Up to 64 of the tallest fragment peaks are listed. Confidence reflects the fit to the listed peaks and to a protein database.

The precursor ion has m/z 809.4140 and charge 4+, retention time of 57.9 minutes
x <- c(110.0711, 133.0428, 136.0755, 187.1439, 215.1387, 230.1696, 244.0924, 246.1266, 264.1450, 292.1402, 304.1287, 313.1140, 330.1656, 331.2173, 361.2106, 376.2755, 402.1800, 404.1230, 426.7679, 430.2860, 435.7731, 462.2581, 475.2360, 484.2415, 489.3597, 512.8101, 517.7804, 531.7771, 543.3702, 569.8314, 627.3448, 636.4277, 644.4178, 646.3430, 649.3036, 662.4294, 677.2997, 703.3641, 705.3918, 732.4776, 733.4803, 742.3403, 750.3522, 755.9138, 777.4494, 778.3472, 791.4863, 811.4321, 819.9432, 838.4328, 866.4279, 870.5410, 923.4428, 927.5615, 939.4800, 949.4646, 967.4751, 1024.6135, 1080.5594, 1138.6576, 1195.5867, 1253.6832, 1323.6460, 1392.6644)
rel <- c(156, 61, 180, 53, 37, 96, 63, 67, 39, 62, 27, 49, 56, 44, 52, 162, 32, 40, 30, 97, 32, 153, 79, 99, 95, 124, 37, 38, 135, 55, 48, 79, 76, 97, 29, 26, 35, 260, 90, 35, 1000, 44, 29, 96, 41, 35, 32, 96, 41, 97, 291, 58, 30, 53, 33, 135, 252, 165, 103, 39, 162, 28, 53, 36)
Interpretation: [TMT6plex]-MTPSGYTLDQC[Carbamidomethyl]IQTGVDNPGHPFIK[TMT6plex]
Confidence: high
Calculated monoisotopic mass: 3233.6255 Da; Mass error: +0.4 ppm; Cleavages seen: 21 of 24; Protein match: Creatine kinase S-type, mitochondrial (Ckmt2, Q6P8J7); Location: 80-104; Species: Mus musculus; Observed mass: 3233.627 Da; Order taken from the database: P3-S4, C11-I12, G15-V16
Interpreted peaks: y1 (376.2755), y2 (489.3597), y3 (636.4277), y4 (733.4803), y5 (870.5410), y5²⁺ (435.7731), y6 (927.5615), y7 (1024.6135), y7²⁺ (512.8101), y8 (1138.6576), y8²⁺ (569.8314), y9 (1253.6832), y9²⁺ (627.3448), y11²⁺ (705.3918), y12²⁺ (755.9138), y13²⁺ (819.9432), b1 (361.2106), b2 (462.2581), b4 (646.3430), b5 (703.3641), b6 (866.4279), b7 (967.4751), b8 (1080.5594), b9 (1195.5867), b10 (1323.6460), y13-NH3²⁺ (811.4321), b7-H2O (949.4646), a6 (838.4328), a7 (939.4800), internal-TL-CO (187.1439), internal-TL (215.1387), internal-DQ (244.0924), internal-PGH (292.1402), internal-TLD (330.1656), internal-QC[Carbamidomethyl]I (402.1800), internal-DQC[Carbamidomethyl] (404.1230), imm(H) (110.0711), imm(C(cam)) (133.0428), imm(Y) (136.0755), whole tag (230.1696)

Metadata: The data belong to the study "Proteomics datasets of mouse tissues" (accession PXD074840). The sample is from Mus musculus. Sample conditions: strain: C57BL/6N; sex: male and female mixed in TMT set. Proteolysis was carried out with trypsin. The mass spectrometer used was Orbitrap Exploris 240, with HCD as the fragmentation method.